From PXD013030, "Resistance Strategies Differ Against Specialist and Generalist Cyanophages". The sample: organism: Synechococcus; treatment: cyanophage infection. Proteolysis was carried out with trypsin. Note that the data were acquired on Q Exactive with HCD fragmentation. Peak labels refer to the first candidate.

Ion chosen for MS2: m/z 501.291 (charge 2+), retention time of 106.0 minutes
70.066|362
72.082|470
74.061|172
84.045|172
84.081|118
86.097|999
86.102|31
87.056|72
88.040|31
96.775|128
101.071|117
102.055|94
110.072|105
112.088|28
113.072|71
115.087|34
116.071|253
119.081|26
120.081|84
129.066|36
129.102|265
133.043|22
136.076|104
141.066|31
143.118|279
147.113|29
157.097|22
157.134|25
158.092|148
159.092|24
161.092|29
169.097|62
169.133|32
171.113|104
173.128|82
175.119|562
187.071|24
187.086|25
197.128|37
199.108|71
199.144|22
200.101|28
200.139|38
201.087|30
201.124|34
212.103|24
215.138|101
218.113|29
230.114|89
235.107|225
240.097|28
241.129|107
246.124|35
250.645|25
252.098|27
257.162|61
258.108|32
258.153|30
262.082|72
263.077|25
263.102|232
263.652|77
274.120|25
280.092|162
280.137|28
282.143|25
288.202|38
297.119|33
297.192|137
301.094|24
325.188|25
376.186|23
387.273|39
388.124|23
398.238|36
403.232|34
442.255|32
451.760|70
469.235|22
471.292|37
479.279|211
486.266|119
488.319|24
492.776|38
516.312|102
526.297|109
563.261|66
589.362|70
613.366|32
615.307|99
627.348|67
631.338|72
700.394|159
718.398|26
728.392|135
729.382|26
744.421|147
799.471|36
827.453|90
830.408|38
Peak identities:
175.12 → y1
288.20 → y2
387.27 → y3
516.31 → y4
744.42 → y6
258.15 → b2
486.27 → b4
615.31 → b5
827.45 → b7
158.09 → y1-NH3
442.26 → y7-NH3++
241.13 → b2-NH3
469.24 → b4-NH3
74.06 → a1
492.78 → parent-NH3++
72.08 → imm V
84.05 → imm E-H2O
86.10 → imm L/I
88.04 → imm D
102.06 → imm E
112.09 → imm R-NH3
Assignment: TRDLEVLR
Posterior probability: 85%
Runners-up: TRLDEVLR, 5%
Chemical formula: C42H76N14O14; Bonds covered: 5 of 7; Order taken from the database: T1-R2, D3-L4